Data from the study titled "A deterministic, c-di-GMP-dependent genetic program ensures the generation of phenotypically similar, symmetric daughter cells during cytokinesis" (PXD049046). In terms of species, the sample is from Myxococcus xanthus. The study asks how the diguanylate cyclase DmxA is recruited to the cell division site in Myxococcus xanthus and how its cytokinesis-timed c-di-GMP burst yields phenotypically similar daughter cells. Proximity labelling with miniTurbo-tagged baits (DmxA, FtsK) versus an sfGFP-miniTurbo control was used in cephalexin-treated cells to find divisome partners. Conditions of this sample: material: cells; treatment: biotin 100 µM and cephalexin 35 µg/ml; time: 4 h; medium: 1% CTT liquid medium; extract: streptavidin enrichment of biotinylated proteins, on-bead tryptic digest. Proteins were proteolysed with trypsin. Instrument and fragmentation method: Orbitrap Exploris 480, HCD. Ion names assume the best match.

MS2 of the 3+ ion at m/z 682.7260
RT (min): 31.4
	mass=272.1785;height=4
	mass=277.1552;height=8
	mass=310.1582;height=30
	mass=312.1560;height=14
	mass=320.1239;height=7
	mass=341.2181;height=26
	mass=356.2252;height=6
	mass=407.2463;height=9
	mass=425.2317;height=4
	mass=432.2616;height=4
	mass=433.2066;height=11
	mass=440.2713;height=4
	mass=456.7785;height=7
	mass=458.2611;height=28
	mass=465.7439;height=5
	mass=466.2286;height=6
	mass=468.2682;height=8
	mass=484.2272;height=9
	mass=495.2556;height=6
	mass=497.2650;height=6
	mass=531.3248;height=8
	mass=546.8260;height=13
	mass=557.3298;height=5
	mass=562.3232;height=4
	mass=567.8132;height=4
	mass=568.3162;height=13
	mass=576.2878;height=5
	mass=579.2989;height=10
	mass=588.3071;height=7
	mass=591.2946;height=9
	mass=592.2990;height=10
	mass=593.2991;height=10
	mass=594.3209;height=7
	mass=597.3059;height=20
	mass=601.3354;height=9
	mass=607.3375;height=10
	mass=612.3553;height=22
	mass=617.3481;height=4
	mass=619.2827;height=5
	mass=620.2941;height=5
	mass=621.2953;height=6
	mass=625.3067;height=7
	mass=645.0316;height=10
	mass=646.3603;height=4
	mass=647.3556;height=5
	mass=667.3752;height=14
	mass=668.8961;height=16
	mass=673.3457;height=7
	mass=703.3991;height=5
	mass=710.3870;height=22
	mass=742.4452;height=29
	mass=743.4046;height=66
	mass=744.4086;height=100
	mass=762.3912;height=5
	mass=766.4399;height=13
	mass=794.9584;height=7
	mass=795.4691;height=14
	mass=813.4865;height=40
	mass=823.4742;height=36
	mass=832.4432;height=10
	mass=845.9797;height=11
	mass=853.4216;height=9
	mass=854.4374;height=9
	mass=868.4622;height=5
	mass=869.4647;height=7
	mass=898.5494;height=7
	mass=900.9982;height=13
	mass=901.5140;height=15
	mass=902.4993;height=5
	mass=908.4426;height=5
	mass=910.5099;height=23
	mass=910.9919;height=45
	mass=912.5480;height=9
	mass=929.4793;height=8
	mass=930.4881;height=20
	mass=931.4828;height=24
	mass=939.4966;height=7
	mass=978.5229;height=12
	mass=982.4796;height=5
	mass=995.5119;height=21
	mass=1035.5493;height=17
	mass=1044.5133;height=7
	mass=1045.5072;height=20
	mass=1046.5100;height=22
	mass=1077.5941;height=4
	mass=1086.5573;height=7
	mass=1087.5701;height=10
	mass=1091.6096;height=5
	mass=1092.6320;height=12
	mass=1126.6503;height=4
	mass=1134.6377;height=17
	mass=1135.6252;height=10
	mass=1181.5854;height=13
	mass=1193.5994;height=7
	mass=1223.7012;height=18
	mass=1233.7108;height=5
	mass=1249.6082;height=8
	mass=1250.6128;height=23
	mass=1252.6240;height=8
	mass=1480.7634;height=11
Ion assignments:
ion	m/z
y4+	458.2611
y5+ +V	557.3298
y7+ +GK	742.4452
y8+ +A	813.4865
y8++	407.2463
y9+ +V	912.5480
y9++	456.7785
y11+ +DV	1126.6503
y12+ +P	1223.7012
y12++	612.3553
y13++ +L	668.8961
y14++ +K(+226.08)	845.9797
y15++ +E	910.5099
y15+++	607.3375
y16+++ +L	645.0316
b4+	710.3870
b5+ +L	823.4742
b7+ +PD	1035.5493
b8+ +V	1134.6377
b8++	567.8132
b9+ +V	1233.7108
b9++	617.3481
b13++	794.9584
b15++ +PD	900.9982
y8-H2O+	795.4691
int. PDV	312.1560
int. LEK(+226.08)-H2O	579.2989
int. LEK(+226.08)	597.3059
Proposed peptide: LLEK(+226.08)LPDVVAGKVPDVK
Match confidence: 0.70
Other possibilities: none of these, 0.30
Observed mass: 2045.156 Da